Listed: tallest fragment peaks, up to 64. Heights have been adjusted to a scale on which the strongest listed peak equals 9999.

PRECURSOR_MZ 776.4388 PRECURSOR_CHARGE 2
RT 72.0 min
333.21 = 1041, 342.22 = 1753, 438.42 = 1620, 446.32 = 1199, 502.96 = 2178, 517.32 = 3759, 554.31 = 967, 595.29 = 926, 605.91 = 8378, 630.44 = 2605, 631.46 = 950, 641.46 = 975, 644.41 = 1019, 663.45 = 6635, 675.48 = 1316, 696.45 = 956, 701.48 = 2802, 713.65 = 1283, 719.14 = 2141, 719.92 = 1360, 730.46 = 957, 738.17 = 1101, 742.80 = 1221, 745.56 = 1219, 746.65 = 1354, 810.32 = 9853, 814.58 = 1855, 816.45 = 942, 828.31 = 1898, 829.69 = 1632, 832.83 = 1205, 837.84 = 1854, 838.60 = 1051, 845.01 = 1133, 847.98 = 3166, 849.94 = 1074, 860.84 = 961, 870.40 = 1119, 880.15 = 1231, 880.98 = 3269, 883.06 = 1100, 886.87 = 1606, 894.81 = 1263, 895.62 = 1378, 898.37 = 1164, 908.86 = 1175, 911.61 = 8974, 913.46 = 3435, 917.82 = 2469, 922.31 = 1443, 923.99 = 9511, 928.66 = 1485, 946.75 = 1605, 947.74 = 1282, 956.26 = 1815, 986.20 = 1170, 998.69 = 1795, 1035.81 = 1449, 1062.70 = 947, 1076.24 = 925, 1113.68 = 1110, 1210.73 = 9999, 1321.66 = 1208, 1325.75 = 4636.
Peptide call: LLDPS(+27.99)SPLALALSAR - 90%
Modifications: formylation on S5
Mass error: -2.4 ppm
Backbone bonds with an ion: 11 of 14
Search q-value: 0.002
Precursor neutral mass: 1550.863 Da
Peak annotations: 333.21 = y3+ | 342.22 = b3+ | 446.32 = y4+ | 517.32 = y5+ | 554.31 = b5+ | 605.91 = y12++ | 630.44 = y6+ | 631.46 = y6+ M+1 | 641.46 = b6+ | 663.45 = y13++ | 701.48 = y7+ | 814.58 = y8+ | 911.61 = y9+ | 998.69 = y10+ | 1113.68 = y11+ | 1210.73 = y12+ | 1325.75 = y13+

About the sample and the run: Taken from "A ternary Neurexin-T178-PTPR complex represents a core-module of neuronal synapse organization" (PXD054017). Species in the dataset: Mus musculus and Rattus norvegicus. Conditions of this sample: material: brain membrane fraction; genotype: NRX3 knockout; treatment: affinity purification with anti-NRX3; method: Orbitrap Elite, CID top10. The proteins underwent trypsin digestion. Note that fragmentation was by CID. Fragment tolerance: 0.5 m/z.